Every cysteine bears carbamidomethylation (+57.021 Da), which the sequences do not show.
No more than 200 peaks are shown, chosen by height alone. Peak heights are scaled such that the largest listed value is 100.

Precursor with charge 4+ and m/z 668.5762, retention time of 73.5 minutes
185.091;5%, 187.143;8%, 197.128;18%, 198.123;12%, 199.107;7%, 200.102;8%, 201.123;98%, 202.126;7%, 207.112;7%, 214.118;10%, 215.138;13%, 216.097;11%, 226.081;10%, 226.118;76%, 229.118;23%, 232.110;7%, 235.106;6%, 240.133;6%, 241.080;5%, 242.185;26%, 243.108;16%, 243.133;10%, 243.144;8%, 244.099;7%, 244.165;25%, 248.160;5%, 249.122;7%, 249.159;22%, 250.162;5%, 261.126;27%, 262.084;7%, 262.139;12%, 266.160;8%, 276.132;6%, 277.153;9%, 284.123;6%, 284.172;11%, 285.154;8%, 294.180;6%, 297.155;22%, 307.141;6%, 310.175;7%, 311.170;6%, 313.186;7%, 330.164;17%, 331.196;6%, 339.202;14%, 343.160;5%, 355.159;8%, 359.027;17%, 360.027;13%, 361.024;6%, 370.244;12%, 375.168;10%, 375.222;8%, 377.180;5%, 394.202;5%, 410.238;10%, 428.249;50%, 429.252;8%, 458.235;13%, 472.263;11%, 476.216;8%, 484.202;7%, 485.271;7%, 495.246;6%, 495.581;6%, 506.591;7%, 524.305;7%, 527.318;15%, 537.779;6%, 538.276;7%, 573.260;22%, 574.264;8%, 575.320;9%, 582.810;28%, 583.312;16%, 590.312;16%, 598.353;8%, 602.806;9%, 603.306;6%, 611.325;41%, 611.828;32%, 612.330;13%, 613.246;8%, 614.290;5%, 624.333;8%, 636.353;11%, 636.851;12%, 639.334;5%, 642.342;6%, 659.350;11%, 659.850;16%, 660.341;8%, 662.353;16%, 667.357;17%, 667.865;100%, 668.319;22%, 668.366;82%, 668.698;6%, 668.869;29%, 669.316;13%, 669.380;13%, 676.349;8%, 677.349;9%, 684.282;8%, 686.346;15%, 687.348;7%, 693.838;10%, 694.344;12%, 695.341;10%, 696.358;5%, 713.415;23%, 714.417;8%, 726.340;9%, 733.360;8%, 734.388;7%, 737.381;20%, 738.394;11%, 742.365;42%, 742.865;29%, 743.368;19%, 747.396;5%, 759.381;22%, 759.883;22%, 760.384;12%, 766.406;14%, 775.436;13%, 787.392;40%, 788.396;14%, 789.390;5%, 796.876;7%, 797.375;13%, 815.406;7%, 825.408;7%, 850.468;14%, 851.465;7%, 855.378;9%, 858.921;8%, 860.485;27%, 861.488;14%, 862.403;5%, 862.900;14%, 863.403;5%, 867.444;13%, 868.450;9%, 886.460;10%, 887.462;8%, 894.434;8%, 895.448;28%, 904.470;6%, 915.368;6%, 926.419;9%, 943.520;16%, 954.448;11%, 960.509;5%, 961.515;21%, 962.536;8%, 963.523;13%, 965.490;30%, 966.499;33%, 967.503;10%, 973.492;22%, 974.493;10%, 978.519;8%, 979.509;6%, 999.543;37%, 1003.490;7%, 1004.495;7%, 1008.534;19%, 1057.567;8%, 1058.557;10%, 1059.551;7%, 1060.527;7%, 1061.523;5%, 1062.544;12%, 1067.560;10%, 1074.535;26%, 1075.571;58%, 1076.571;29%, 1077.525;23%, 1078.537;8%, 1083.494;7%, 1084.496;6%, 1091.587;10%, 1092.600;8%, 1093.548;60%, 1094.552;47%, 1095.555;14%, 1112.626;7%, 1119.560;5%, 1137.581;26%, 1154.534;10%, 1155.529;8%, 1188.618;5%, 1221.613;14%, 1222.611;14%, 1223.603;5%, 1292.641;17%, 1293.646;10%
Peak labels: [(201.123, "a2"), (668.366, "a6"), (787.392, "y7"), (1074.535, "y10"), (229.118, "b2"), (973.492, "y9"), (573.260, "y5"), (297.155, "int. APQ"), (759.381, "y14^2+"), (759.883, "y14^2+ 13C"), (1292.641, "y12"), (330.164, "int. TID"), (686.346, "y6"), (1221.613, "y11"), (1222.611, "y11 13C"), (788.396, "y7 13C"), (458.235, "y4"), (760.384, "y14^2+ 13C2"), (284.172, "y2"), (954.448, "b8"), (1154.534, "b10"), (886.460, "y8"), (1293.646, "y12 13C"), (974.493, "y9 13C"), (684.282, "int. PQEEEA"), (613.246, "int. PQEEE"), (1155.529, "b10 13C"), (266.160, "y2-H2O"), (574.264, "y5 13C"), (887.462, "y8 13C"), (355.159, "int. PQE"), (506.591, "y14^3+"), (1083.494, "b9"), (484.202, "int. PQEE"), (825.408, "b7"), (202.126, "a2 13C"), (538.276, "y10^2+ 13C"), (687.348, "y6 13C"), (537.779, "y10^2+"), (1084.496, "b9 13C"), (696.358, "b6"), (343.160, "b3"), (394.202, "y7^2+")]
Sequence: DLNKPQEEEAPQAFTSVTIDSSHK
Match confidence: very high
Elemental formula: C114H179N31O43
Monoisotopic mass: 2670.2773 Da
Precursor mass error: -0.6 ppm
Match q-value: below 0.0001
Organism: Sparus aurata
Observed mass: 2670.276 Da

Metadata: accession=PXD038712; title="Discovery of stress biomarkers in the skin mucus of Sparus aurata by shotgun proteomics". Organism(s): Sparus aurata. Sample conditions: material: skin mucus; treatment: hypoxia. Proteolysis was carried out with trypsin. Data acquired on Q Exactive.